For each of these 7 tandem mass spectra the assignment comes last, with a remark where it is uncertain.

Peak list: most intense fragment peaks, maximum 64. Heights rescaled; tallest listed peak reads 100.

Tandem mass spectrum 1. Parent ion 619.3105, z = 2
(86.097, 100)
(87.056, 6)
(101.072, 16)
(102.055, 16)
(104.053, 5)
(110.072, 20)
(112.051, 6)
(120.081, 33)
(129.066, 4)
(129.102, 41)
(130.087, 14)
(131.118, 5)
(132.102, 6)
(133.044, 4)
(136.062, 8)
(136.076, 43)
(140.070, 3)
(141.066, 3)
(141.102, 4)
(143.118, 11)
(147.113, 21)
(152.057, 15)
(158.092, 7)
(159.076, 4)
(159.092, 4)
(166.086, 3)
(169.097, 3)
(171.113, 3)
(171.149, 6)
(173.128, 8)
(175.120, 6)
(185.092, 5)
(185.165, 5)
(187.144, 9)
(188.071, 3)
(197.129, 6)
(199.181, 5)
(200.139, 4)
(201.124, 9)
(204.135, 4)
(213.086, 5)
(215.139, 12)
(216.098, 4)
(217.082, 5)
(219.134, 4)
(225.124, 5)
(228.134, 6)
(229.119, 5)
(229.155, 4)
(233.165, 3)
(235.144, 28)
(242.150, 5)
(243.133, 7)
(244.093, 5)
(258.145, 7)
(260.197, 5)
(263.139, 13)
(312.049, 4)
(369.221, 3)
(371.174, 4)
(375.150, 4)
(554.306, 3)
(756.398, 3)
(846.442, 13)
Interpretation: not identified
Precursor neutral mass: 1236.606 Da

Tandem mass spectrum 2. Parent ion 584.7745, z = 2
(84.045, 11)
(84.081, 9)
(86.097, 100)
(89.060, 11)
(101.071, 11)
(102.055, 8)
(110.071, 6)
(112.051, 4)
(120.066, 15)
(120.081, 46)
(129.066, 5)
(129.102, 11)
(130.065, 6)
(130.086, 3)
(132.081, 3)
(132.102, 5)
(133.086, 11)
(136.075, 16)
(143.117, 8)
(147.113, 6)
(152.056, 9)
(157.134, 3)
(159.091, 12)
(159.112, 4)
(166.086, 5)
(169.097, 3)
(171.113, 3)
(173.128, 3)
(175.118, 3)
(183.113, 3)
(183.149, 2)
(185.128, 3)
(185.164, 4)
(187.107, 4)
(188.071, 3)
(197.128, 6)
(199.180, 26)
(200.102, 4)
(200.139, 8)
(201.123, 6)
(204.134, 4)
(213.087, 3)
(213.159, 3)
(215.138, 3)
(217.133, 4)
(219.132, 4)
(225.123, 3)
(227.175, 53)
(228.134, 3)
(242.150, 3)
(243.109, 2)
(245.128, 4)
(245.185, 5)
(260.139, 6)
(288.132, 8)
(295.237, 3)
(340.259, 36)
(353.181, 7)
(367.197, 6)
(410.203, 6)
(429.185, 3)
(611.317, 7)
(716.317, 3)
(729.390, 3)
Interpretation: TWWNQFSVT
Confidence: low
Precursor neutral mass: 1167.534 Da
Ions assigned: 84.05 -> imm. Q-NH3, 101.07 -> imm. Q, 102.06 -> y1-H2O, 120.07 -> y1, 120.08 -> imm. F, 159.09 -> imm. W, 201.12 -> y2-H2O, 219.13 -> y2, 260.14 -> a2, 288.13 -> b2, 716.32 -> b5

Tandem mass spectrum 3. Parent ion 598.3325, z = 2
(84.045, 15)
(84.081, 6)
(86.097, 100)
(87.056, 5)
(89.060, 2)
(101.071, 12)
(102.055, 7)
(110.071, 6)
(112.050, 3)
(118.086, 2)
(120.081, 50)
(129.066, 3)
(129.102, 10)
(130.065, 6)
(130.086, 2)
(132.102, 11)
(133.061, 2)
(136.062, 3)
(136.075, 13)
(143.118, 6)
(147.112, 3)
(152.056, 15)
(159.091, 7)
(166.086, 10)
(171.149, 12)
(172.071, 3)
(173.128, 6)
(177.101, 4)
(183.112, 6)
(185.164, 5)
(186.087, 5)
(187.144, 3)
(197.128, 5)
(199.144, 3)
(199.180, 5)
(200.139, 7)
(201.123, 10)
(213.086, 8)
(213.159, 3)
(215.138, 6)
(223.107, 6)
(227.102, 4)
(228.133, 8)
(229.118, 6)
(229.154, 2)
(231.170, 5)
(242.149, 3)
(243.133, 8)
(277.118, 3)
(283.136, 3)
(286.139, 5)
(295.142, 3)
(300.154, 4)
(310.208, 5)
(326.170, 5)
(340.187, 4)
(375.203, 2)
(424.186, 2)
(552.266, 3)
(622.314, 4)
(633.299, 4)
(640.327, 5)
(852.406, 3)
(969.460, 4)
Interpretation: QATPEIPDIVL
Confidence: low
Precursor neutral mass: 1194.650 Da
Ions assigned: 84.05 -> imm. E-H2O, 86.10 -> imm. L/I, 101.07 -> a1, 102.06 -> imm. E, 132.10 -> y1, 213.16 -> y2-H2O, 231.17 -> y2, 283.14 -> b3-H2O, 326.17 -> internal IPD, 340.19 -> internal PEI, 552.27 -> internal PEIPD, 622.31 -> b6-H2O, 640.33 -> b6, 852.41 -> b8

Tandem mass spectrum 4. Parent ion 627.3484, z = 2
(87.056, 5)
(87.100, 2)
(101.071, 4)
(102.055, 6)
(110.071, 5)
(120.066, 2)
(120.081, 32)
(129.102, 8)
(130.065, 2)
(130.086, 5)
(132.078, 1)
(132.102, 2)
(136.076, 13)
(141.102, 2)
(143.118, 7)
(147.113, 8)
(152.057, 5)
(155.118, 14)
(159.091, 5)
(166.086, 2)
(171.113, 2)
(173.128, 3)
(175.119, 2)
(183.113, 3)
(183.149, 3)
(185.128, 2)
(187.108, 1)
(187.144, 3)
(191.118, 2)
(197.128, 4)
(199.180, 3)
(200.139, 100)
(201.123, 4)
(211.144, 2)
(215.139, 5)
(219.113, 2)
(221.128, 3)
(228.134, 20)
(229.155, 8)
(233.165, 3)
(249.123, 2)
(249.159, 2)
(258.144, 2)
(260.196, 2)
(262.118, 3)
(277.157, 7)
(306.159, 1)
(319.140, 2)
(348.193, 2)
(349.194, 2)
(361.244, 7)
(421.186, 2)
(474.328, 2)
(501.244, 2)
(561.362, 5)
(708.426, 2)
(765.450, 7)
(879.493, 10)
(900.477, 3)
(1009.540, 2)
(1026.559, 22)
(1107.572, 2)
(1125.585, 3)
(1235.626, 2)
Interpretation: [Carbamidomethyl]-GIFNGFSITLK
Confidence: moderate
Precursor neutral mass: 1252.682 Da
Ions assigned: 87.06 -> a1, 120.08 -> imm. F, 129.10 -> y1-H2O, 130.09 -> y1-NH3, 147.11 -> y1, 173.13 -> internal SI-CO, 183.11 -> internal SI-H2O, 187.14 -> internal IT-CO, 197.13 -> internal IT-H2O, 200.14 -> a2, 201.12 -> internal SI, 215.14 -> internal IT, 228.13 -> b2, 260.20 -> y2, 262.12 -> internal FN, 319.14 -> internal FNG, 348.19 -> internal FSI, 361.24 -> y3, 474.33 -> y4, 561.36 -> y5, 708.43 -> y6, 765.45 -> y7, 879.49 -> y8, 1009.54 -> y9-NH3, 1026.56 -> y9, 1107.57 -> b10

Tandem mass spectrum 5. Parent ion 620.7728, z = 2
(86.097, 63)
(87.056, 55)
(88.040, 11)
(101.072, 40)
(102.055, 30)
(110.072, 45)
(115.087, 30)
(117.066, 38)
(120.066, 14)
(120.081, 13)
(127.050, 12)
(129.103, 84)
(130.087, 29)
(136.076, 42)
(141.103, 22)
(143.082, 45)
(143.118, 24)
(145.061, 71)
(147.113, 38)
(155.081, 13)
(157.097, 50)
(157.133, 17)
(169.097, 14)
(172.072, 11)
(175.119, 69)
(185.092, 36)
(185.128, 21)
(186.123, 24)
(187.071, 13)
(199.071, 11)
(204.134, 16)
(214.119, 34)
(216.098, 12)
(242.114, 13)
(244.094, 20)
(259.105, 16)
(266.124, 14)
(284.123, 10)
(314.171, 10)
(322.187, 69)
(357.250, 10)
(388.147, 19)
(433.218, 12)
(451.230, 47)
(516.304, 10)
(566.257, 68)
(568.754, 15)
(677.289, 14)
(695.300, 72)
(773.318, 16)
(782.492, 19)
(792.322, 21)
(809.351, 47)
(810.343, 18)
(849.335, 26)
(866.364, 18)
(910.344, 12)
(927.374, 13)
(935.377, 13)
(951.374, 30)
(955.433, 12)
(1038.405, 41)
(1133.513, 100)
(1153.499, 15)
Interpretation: SPGENC[Carbamidomethyl]QHQLA
Confidence: moderate
Precursor neutral mass: 1239.531 Da
Ions assigned: 86.10 -> imm. L/I, 87.06 -> imm. N, 101.07 -> imm. Q, 102.06 -> imm. E, 110.07 -> imm. H, 157.10 -> a2, 185.09 -> b2, 185.13 -> y2-H2O, 214.12 -> a3, 242.11 -> b3, 284.12 -> internal PGE, 314.17 -> y3-NH3, 451.23 -> y4-NH3, 910.34 -> b8, 1038.41 -> b9, 1153.50 -> y10

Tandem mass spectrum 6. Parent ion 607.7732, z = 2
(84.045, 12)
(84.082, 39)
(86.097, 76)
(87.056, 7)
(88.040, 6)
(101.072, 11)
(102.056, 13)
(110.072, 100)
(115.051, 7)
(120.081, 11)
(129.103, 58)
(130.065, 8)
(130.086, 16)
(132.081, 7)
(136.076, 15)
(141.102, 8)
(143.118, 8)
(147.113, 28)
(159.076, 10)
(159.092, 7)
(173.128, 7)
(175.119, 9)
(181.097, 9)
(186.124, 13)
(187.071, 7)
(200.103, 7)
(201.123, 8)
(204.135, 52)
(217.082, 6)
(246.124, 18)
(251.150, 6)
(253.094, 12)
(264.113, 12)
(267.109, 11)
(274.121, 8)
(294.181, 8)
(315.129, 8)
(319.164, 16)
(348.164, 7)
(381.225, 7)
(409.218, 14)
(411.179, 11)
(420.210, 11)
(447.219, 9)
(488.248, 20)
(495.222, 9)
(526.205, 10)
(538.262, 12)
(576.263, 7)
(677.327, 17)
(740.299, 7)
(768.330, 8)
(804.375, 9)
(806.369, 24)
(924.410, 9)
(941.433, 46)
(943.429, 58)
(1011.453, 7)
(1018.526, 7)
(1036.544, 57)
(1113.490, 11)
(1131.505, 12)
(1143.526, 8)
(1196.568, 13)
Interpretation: SWHDIEKDNA
Confidence: very high
Share of listed intensity explained: 39%
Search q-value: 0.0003
Precursor neutral mass: 1213.532 Da
Stretches of unproven order: S1-W2, K7-D8, N9-A10
Ions assigned: 84.05 -> imm. E-H2O, 84.08 -> imm. K-NH3, 86.10 -> imm. L/I, 87.06 -> imm. N, 88.04 -> imm. D, 102.06 -> imm. E, 110.07 -> imm. H, 159.09 -> imm. W, 187.07 -> y2-NH3, 246.12 -> a2, 274.12 -> b2, 411.18 -> b3, 447.22 -> y4, 495.22 -> internal HDIE, 526.21 -> b4, 576.26 -> y5, 768.33 -> b6, 804.38 -> y7, 924.41 -> y8-NH3, 941.43 -> y8, 1011.45 -> b8

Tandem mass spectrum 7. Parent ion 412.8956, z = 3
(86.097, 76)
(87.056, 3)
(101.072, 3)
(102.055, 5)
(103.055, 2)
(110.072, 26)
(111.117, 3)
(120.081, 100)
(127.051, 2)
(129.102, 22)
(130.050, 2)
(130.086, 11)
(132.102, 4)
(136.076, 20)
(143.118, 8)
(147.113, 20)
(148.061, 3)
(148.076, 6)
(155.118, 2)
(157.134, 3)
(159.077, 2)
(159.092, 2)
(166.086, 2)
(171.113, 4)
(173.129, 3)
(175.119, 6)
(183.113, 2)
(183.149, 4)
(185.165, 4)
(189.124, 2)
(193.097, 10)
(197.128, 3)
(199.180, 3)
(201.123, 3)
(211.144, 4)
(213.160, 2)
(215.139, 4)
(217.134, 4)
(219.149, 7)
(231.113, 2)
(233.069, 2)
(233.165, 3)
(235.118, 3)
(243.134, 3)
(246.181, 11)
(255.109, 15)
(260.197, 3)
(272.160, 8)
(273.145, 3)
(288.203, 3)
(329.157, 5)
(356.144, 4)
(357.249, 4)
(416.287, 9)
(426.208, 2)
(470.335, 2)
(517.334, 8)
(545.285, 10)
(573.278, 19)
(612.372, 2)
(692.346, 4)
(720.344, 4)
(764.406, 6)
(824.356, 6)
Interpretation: [Carbamidomethyl]-DRPFFTGLVK
Confidence: low
Competing matches: D[Carbamidomethyl]RPFFTGLVK (very low)
The doubt is over which residue is modified.
Precursor neutral mass: 1235.665 Da
Ions assigned, taking the likeliest candidate: 86.10 -> imm. L/I, 120.08 -> imm. F, 129.10 -> y1-H2O, 130.09 -> y1-NH3, 143.12 -> internal GL-CO, 147.11 -> y1, 159.08 -> internal TG, 171.11 -> internal GL, 185.17 -> internal LV-CO, 213.16 -> internal LV, 246.18 -> y2, 272.16 -> internal TGL, 329.16 -> b2, 416.29 -> y4, 426.21 -> b3, 517.33 -> y5, 545.29 -> a4, 573.28 -> b4, 720.34 -> b5

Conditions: Sample origin: Mus musculus. Digestion was done with trypsin. The mass spectrometer was timsTOF. Processing: isotope clusters collapsed and converted to charge 1; other peaks left as measured.